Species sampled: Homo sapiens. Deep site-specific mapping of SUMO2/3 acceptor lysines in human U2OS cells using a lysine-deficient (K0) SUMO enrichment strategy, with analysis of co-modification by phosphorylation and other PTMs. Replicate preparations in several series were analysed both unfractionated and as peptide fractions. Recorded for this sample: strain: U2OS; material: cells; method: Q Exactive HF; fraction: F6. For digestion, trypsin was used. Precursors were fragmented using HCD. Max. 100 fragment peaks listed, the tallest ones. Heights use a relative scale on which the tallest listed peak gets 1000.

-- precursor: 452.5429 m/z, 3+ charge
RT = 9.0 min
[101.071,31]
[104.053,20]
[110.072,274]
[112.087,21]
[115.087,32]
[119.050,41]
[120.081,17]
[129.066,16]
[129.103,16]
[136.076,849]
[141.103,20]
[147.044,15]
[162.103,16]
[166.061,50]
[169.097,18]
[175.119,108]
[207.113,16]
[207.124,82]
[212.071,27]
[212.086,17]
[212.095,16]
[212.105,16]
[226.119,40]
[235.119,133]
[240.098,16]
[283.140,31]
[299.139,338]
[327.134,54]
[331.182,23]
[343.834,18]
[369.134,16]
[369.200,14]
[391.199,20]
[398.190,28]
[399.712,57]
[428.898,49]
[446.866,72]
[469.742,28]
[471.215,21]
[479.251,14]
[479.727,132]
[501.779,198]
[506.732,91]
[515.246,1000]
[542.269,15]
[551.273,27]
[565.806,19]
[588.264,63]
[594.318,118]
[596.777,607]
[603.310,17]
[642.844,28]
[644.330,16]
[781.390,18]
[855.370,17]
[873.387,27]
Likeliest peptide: YYAC(cam)HLC(cam)GRR (prob. 99%)
Modified residues: carbamidomethylation on C4 and carbamidomethylation on C7 | Monoisotopic mass: 1354.6023 Da | Precursor error: +3.4 ppm | Protein: Zinc finger and BTB domain-containing protein 2 (ZBTB2, Q8N680) | Location: 253-262 | Order not shown by the fragments: L6-R9
Interpreted peaks: 110.072 is Imm-H | 112.087 is Imm-R-NH3 | 136.076 is Imm-Y | 175.119 is y1 | 299.139 is a2 | 327.134 is b2 | 331.182 is y5 2+ | 343.834 is y8 3+ | 369.134 is AC(cam)H internal | 391.199 is y6-NH3 2+ | 398.190 is y9 3+ | 399.712 is y6 2+ | 446.866 is prec-NH3 3+ | 471.215 is y7-NH3 2+ | 479.727 is y7 2+ | 506.732 is y8-NH3 2+ | 515.246 is y8 2+ | 588.264 is y9-NH3 2+ | 596.777 is y9 2+ | 644.330 is y5-NH3 | 781.390 is y6-NH3